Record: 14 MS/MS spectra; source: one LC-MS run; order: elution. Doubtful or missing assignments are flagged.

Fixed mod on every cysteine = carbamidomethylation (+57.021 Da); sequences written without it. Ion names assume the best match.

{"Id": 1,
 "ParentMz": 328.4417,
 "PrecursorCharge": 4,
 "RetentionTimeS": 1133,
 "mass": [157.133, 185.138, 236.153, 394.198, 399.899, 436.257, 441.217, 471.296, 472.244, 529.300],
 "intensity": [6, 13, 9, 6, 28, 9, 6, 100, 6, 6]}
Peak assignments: nothing assigned
Matches: no confident match

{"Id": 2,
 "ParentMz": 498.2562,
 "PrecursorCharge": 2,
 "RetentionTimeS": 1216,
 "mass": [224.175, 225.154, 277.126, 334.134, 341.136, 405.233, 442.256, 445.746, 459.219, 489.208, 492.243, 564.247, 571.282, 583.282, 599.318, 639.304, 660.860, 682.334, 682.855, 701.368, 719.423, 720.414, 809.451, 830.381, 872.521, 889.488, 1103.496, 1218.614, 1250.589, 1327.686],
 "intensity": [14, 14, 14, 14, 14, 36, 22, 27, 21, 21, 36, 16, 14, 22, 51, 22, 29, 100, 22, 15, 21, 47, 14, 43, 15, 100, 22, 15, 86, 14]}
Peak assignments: nothing assigned
Matches: unidentified

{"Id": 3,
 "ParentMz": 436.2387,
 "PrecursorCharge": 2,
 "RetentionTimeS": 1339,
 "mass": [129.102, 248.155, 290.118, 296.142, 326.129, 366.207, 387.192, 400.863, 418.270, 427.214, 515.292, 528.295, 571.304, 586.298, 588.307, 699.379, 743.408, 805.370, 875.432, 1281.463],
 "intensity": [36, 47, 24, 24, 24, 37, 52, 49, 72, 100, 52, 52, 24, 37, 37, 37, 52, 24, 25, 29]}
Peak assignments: nothing assigned
Matches: no confident match

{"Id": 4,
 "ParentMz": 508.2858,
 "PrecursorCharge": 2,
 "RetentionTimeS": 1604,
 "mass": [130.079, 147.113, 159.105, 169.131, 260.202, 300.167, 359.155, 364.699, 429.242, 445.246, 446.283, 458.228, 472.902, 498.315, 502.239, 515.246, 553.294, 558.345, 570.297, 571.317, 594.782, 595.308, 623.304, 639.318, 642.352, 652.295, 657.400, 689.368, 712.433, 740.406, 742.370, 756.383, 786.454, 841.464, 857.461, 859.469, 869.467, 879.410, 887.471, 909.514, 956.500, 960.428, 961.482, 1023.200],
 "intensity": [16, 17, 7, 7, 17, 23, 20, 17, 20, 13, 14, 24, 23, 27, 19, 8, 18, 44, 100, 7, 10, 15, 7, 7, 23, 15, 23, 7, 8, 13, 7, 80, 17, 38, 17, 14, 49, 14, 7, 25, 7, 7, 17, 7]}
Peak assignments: nothing assigned
Matches: unknown

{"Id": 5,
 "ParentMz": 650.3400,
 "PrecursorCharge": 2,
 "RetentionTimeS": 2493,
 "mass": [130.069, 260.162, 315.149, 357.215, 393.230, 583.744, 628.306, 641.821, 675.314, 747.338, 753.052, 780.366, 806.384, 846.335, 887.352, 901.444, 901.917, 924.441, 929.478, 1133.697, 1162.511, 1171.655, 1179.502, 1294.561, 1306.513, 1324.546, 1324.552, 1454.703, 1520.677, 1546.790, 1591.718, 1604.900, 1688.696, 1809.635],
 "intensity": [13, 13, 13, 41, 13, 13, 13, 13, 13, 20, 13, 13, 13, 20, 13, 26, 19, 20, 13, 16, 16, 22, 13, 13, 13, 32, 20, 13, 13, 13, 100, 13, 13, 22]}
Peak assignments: nothing assigned
Matches: no peptide assigned

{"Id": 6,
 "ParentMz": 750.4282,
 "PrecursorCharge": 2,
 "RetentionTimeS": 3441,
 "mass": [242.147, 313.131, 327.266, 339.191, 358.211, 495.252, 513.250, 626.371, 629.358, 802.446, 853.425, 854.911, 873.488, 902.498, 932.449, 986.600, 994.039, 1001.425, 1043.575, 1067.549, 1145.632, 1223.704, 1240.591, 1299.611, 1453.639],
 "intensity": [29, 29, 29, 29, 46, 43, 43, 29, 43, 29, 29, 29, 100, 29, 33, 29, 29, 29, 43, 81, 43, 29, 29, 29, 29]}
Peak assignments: nothing assigned
Matches: unassigned

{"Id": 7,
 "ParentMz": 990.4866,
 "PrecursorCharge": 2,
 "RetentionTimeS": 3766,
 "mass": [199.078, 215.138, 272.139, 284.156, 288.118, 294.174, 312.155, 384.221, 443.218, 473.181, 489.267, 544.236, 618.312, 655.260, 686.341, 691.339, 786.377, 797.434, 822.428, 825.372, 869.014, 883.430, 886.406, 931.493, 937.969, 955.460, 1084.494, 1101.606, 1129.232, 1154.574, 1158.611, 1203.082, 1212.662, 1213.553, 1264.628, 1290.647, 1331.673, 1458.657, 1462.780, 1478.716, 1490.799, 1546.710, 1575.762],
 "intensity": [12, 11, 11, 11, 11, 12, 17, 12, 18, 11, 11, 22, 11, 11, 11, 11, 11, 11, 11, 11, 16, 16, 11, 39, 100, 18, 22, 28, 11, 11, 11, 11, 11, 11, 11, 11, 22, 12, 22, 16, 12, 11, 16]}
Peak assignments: nothing assigned
Matches: unidentified

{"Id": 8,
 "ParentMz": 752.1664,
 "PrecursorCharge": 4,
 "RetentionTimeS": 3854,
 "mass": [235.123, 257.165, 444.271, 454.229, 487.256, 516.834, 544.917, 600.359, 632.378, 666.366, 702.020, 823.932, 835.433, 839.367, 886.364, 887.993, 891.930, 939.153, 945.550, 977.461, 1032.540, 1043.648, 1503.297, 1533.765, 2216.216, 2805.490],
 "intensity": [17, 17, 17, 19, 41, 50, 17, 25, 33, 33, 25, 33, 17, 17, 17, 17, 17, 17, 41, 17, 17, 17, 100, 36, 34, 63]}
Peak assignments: nothing assigned
Matches: not identified

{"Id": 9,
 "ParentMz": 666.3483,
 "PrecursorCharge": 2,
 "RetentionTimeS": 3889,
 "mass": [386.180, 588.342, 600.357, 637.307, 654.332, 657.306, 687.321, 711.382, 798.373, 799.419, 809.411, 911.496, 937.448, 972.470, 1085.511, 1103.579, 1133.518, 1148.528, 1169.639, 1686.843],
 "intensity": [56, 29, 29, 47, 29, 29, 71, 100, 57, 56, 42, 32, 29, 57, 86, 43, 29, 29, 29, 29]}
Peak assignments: nothing assigned
Matches: not identified

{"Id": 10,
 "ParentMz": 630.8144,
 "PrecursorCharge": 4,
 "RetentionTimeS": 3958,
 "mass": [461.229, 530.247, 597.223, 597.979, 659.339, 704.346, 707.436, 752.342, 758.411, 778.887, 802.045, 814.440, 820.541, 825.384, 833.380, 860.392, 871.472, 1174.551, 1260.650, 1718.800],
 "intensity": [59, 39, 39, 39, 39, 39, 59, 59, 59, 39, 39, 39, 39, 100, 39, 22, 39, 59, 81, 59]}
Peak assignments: nothing assigned
Matches: not identified

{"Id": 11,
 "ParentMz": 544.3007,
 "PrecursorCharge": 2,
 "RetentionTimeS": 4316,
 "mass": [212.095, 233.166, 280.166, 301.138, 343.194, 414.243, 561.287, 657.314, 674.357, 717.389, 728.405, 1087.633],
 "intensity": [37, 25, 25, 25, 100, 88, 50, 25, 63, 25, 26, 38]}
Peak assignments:
233.17	a2
343.19	y3
561.29	b4
674.36	b5
Matches: {"FLNWIAPNL": 0.70, "another sequence or form": 0.30}

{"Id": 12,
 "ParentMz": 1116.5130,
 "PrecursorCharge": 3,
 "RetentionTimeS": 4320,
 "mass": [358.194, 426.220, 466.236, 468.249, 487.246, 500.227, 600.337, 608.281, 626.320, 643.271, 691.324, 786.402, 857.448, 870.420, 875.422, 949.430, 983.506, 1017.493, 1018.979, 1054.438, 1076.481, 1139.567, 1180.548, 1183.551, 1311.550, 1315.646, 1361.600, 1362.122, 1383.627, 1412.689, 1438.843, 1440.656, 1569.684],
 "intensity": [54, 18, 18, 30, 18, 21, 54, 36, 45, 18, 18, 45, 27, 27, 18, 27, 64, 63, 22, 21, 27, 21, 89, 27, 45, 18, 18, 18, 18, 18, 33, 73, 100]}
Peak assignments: nothing assigned
Matches: unidentified

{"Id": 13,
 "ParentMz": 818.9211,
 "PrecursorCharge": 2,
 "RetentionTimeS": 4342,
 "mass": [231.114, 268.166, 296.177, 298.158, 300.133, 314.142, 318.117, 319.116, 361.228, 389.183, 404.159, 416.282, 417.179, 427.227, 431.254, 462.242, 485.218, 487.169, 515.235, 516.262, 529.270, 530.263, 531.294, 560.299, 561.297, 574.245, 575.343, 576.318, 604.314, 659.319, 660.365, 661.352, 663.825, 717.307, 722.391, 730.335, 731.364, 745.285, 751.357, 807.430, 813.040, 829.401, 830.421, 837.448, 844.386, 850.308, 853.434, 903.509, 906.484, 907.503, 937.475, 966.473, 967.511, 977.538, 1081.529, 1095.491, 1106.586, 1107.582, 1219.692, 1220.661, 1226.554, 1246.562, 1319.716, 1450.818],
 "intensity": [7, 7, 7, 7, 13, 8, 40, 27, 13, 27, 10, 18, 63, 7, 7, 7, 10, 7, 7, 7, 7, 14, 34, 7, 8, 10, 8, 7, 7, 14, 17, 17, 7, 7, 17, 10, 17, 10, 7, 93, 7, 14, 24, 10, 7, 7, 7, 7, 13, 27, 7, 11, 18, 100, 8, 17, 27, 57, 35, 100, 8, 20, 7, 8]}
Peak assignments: nothing assigned
Matches: no reliable match

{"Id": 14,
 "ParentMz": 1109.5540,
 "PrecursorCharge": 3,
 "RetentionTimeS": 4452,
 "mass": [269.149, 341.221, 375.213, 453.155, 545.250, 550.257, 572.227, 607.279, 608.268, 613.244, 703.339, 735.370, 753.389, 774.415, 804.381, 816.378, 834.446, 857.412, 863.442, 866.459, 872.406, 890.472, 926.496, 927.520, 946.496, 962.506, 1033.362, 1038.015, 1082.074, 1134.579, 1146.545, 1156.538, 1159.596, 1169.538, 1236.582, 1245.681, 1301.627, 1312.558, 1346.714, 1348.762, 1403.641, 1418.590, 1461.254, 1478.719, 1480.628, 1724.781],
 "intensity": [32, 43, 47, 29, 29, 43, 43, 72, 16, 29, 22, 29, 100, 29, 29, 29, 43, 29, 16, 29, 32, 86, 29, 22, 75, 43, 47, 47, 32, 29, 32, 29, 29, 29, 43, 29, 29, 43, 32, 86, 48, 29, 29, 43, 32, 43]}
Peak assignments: nothing assigned
Matches: not identified

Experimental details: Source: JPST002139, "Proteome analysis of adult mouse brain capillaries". The sample was taken from Mus musculus. The study sets up a method to isolate brain capillaries from a single mouse brain for proteomic analysis of the blood-brain barrier. This deposit holds the adult mouse data: brain capillary fractions and whole brain lysates, later compared with neonatal capillary fractions. Experimental condition: time: adult. Digestion: trypsin. Spectra were acquired on TripleTOF 5600.